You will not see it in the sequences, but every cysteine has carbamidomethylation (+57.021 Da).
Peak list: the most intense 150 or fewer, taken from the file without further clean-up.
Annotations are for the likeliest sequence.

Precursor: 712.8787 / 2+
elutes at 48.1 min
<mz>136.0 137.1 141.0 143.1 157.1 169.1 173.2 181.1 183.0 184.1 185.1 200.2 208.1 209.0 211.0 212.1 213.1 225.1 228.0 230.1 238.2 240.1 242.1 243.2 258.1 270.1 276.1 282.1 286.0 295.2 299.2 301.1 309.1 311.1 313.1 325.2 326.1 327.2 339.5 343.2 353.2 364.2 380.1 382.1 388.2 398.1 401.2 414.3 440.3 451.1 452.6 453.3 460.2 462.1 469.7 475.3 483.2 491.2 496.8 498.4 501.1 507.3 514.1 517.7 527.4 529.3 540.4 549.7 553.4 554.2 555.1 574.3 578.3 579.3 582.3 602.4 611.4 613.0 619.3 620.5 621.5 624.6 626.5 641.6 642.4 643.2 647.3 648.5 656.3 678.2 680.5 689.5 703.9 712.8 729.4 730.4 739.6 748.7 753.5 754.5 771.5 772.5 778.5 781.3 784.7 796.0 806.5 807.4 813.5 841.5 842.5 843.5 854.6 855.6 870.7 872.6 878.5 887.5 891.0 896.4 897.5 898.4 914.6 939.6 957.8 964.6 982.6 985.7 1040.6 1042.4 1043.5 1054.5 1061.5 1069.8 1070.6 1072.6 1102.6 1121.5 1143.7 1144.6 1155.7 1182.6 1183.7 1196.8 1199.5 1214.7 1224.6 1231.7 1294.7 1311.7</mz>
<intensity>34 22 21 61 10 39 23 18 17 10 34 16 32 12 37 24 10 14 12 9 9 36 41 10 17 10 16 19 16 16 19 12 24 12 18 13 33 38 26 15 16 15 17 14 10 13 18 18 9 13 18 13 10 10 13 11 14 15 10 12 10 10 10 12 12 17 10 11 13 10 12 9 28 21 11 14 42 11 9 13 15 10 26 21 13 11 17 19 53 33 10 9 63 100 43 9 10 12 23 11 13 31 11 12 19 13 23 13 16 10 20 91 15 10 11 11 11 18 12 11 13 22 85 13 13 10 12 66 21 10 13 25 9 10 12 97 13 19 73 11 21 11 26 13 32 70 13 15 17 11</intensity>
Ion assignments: 185.1: y1+, 343.2: y3+, 414.3: y4+, 527.4: y5+, 772.5: y7+, 843.5: y8+, 914.6: y9+, 985.7: y10+, 1072.6: y11+, 1143.7: y12+, 1214.7: y13+, 1311.7: y14+, 656.3: y14++, 211.0: b2+, 353.2: b4+, 440.3: b5+, 582.3: b7+, 898.4: b10+, 238.2: y2-H2O+, 897.5: y9-NH3+, 1294.7: y14-NH3+, 325.2: y3-H2O+ or a4+, 703.9: precursor-H2O++, 1144.6: y12+ 13C
Interpretation: IPAASAAAMNLASAR[Label:13C(6)15N(4)] (0.99)
Formula: C53[13C]6H103N15[15N]4O19S | Theoretical neutral mass: 1423.7481 Da | Share of listed intensity explained: 29% | Bond coverage: 12 of 14 | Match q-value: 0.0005 | Protein: Serine/arginine repetitive matrix protein 2 (SRRM2, Q9UQ35) | Organism: Homo sapiens | Measured neutral mass: 1423.743 Da | Residues whose order the peaks leave open: M9-N10, S13-A14

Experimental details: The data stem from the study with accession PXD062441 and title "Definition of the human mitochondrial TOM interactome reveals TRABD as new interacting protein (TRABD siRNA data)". The biological source of the sample is Homo sapiens. The study maps the human mitochondrial TOM complex interactome and identifies TRABD as a new interactor. In this dataset, HEK293 cells were treated with TRABD siRNA or non-targeting siRNA, SILAC labelled, and lysates were mixed to measure the effect of TRABD knockdown on the cellular proteome, in four biological replicates with a label switch. The sample: strain: HEK293 Flp-In T-REx; material: whole cell lysate; medium: SILAC DMEM high glucose with 10% dialyzed FBS; time: 72 h after siRNA transfection; silac mix: TRABD siRNA versus non-targeting siRNA. Enzyme used for proteolysis: trypsin. Precursors were fragmented using HCD; instrument: Orbitrap Ascend. Fragment m/z values are accurate only to about 0.5.